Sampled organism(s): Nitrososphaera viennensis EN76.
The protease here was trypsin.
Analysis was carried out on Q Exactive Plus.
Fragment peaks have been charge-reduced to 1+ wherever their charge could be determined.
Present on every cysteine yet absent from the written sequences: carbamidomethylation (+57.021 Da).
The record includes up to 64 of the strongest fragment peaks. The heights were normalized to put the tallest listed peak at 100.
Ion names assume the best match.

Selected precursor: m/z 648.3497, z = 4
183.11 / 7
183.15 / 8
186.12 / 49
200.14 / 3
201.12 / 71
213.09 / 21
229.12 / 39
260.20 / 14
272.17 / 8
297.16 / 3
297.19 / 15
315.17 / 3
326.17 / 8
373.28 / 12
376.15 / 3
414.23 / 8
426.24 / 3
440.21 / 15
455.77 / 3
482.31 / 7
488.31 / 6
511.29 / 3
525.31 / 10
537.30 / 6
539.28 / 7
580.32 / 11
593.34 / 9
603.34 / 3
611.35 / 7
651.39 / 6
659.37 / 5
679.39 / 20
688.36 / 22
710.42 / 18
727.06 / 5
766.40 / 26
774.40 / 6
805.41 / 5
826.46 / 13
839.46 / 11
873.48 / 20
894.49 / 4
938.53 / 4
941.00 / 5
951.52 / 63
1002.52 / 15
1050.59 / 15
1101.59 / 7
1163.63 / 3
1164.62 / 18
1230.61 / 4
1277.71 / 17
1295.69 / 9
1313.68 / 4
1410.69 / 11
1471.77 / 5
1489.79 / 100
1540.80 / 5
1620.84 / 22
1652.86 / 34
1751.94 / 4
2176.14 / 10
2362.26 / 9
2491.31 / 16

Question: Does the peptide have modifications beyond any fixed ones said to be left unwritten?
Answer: No modification to report.

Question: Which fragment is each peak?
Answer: 260.20 [y2 +LK], 373.28 [y3 +L], 488.31 [y4 +D], 603.34 [y5 +D], 766.40 [y6 +Y], 894.49 [y7 +K], 951.52 [y8 +G], 1050.59 [y9 +V], 1164.62 [y10 +N], 1277.71 [y11 +I], 1489.79 [y13 +PD], 1652.86 [y14 +Y], 1751.94 [y15 +V], 941.00 [y16 2+ +E], 2362.26 [y21], 2491.31 [y22 +E], 229.12 [b2 +VE], 414.23 [b4 +GK], 511.29 [b5 +P], 710.42 [b7 +AK], 839.46 [b8 +E], 938.53 [b9 +V], 1101.59 [b10 +Y], 1313.68 [b12 +PD], 1540.80 [b14 +IN], 688.36 [y12-NH3 2+], 1471.77 [y13-H2O], 201.12 [a2], 1295.69 [prec 2+], 186.12 [internal GK], 200.14 [internal AK], 213.09 [internal PD], 297.16 [internal EGK-H2O], 297.19 [internal KPA], 315.17 [internal EGK], 326.17 [internal PDI], 376.15 [internal YPD], 426.24 [internal PAKE], 440.21 [internal PDIN], 525.31 [internal PAKEV], 539.28 [internal PDINV]

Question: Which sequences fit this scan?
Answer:
* VEGKPAKEVYPDINVGKYDDLLK (prob. 0.99)

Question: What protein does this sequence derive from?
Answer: Large ribosomal subunit protein uL11 (rpl11p, A0A060HVY1), residues 138 to 160.

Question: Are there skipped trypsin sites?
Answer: It contains 2, located after K7 and K17.

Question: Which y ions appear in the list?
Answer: y2, y3, y4, y5, y6, y7, y8, y9, y10, y11, y13, y14, y15, y16, y21 and y22.